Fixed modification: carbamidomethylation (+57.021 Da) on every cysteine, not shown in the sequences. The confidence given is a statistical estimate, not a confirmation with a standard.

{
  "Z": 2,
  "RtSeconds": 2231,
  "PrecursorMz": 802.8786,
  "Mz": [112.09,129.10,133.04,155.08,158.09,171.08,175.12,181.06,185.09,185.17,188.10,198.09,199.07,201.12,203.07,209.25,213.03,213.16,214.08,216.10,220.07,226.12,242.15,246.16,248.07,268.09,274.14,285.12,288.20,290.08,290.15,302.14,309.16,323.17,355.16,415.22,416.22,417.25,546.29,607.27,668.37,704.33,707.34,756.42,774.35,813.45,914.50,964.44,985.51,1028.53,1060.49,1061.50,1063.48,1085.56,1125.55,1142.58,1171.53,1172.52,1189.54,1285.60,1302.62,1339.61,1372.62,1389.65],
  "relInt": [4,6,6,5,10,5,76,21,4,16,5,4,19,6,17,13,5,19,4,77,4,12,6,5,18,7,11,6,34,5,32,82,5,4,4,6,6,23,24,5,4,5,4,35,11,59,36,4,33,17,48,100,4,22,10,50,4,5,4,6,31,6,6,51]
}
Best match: SQSCGGNTGPIEELR [very high]
Calculated monoisotopic mass: 1603.7260 Da
Precursor mass error: +10.3 ppm
Cleavages seen: 12 of 14
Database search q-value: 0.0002
Observed mass: 1603.743 Da
Order taken from the database: S1-Q2, P10-I11
Peak labels: 112.09 -> Imm-R-NH3, 133.04 -> Imm-C(cam), 155.08 -> int. GP, 158.09 -> y1-NH3, 175.12 -> y1, 188.10 -> a2, 198.09 -> b2-H2O, 199.07 -> b2-NH3, 216.10 -> b2, 220.07 -> int. SC-CO, 248.07 -> int. SC, 285.12 -> b3-H2O, 288.20 -> y2, 417.25 -> y3, 546.29 -> y4, 756.42 -> y6, 813.45 -> y7, 914.50 -> y8, 1028.53 -> y9, 1085.56 -> y10, 1125.55 -> y11-NH3, 1142.58 -> y11, 1285.60 -> y12-NH3, 1302.62 -> y12, 1372.62 -> y13-NH3, 1389.65 -> y13
Likely also present: SDVLQPGAEVTTDDR, 2+, precursor 801.89. Ions: 203.07 -> b2, 290.15 -> y2, 302.14 -> b3, 415.22 -> b4, 607.27 -> y5, 1060.49 -> y10

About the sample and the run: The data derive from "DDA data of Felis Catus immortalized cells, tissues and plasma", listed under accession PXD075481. The sample was sourced from Felis catus. Recorded for this sample: material: brain tissue; health: healthy. The proteins underwent trypsin digestion. Precursors were fragmented using HCD; instrument: Q Exactive HF.